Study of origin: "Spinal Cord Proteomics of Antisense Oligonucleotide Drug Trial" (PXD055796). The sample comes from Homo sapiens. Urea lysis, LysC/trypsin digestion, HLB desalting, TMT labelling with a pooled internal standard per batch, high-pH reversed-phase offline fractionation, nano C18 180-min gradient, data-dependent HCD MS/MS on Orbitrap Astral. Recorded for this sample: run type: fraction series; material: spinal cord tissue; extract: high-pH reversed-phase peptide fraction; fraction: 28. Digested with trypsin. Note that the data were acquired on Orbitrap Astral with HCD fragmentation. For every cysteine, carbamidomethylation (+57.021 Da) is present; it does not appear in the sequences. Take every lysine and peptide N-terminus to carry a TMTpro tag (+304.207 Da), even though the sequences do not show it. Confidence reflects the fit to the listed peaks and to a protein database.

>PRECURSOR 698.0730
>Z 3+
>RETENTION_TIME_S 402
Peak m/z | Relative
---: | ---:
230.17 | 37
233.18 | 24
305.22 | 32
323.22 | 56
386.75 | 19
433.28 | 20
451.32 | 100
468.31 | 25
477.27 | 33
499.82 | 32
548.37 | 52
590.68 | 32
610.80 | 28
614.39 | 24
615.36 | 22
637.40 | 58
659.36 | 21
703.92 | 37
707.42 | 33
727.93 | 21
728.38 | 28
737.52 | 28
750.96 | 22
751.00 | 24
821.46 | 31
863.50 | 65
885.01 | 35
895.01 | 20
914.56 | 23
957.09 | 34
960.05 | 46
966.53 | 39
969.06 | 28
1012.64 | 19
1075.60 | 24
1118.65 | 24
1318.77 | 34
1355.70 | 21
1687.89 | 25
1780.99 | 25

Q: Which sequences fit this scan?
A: KPTMYPEWK - 99%

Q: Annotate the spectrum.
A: [(305.22, "tag ion"), (451.32, "y1"), (468.31, "b3 2+"), (615.36, "b5 2+"), (637.40, "y2"), (737.52, "b1"), (821.46, "b8 2+"), (863.50, "y4"), (1355.70, "y8")]

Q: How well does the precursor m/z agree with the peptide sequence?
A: The expected m/z is 698.0742, making the error -1.8 ppm.

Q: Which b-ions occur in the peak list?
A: b1, b3, b5 and b8.

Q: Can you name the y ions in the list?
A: y1, y2, y4 and y8.